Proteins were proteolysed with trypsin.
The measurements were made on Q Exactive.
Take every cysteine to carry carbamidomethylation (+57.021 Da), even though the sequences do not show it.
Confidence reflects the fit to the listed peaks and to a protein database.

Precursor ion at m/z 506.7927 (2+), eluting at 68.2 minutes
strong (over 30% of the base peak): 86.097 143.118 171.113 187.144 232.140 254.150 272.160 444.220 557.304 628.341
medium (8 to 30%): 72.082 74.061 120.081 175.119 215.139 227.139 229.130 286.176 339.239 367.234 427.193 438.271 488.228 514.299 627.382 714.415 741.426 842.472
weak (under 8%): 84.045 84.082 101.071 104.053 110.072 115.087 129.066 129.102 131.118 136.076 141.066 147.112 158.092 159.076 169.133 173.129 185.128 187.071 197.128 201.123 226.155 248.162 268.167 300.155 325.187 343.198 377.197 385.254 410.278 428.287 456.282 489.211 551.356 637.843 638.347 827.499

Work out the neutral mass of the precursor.
1011.571 Da, i.e. (m/z − 1.00728) × 2.

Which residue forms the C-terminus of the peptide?
R, that is, arginine.

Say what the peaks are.
y1 +R (175.12), y2 +G (232.14), y4 +PD (444.22), y5 +L (557.30), y6 +A (628.34), y7 +L (741.43), y8 +T (842.47), b2 +GL (171.11), b3 +T (272.16), b5 +LA (456.28), y1-NH3 (158.09), y4-NH3 (427.19), b3-H2O (254.15), b4-H2O (367.23), b5-H2O (438.27), b6-H2O (551.36), a2 (143.12), a5 (428.29), int(LA) (185.13), int(LT-CO) (187.14), int(LT-H2O) (197.13), int(LT) (215.14), int(TLA-H2O) (268.17), int(TLA) (286.18), immonium T (74.06), immonium L/I (86.10)

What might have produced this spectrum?
GLTLALPDGR [99%]

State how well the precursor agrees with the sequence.
The calculated value is m/z 506.7929, and the resulting error is -0.4 ppm.

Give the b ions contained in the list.
b2, b3 and b5.

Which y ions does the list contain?
y1, y2, y4, y5, y6, y7 and y8.